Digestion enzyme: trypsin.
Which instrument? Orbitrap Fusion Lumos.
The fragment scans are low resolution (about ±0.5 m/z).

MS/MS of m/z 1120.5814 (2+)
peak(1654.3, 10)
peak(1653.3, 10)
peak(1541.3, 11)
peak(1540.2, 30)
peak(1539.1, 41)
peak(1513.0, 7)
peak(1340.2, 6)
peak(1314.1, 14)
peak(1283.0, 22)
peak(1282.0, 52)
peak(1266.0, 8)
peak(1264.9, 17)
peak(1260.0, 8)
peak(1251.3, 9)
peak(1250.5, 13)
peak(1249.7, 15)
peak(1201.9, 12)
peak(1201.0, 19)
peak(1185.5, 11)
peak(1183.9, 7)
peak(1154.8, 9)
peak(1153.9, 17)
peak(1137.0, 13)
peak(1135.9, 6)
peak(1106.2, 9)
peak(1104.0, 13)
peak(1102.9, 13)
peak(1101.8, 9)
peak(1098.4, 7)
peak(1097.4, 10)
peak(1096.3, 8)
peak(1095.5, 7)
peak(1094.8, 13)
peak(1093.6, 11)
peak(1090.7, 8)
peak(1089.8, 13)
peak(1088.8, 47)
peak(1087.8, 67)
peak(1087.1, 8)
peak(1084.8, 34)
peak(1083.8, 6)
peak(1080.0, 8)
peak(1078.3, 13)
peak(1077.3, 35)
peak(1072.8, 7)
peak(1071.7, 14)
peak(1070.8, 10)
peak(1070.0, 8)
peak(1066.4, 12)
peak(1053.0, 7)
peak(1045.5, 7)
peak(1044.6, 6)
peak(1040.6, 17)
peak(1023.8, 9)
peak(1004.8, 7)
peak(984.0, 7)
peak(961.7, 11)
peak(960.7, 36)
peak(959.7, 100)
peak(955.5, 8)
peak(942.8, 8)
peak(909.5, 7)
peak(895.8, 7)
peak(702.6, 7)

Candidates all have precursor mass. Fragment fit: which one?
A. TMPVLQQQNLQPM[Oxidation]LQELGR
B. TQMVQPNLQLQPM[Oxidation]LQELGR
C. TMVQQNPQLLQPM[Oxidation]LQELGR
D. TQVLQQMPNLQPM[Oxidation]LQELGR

C
Matched fragment ions of the b and y series: 8 for A, 8 for B, 13 for C and 7 for D.

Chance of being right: 0.99
Annotated peaks: 959.7 = y8, 1087.8 = y9, 1201.0 = y10, 1314.1 = y11, 1539.1 = y13, 955.5 = y16++, 1004.8 = y17++, 702.6 = b6, 1040.6 = b9, 1153.9 = b10, 1282.0 = b11, 942.8 = y8-NH3, 1183.9 = y10-NH3, 1023.8 = b9-NH3, 1135.9 = b10-H2O, 1264.9 = b11-NH3, 960.7 = y8 iso1, 1088.8 = y9 iso1, 1154.8 = b10 iso1, 1201.9 = y10 iso1, 1266.0 = b11-NH3 iso1, 1283.0 = b11 iso1, 1540.2 = y13 iso1